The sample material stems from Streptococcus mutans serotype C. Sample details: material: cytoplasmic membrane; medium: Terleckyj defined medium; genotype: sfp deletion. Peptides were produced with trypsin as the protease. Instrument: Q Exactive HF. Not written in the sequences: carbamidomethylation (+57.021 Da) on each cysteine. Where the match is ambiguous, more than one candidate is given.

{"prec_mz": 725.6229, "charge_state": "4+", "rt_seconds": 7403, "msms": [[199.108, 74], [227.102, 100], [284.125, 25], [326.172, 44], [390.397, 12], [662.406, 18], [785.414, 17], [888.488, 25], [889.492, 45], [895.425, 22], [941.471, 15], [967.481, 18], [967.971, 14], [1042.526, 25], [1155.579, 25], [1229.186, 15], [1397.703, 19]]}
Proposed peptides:
  MGPEPEVLINMYKELIEQDSHLSVK, probability 0.60
  anything else, probability 0.40
Precursor neutral mass: 2898.462 Da
Ions assigned: 284.125 (GPE internal), 785.414 (y7), 967.481 (y16++), 1042.526 (y9), 1155.579 (y10), 1397.703 (y12)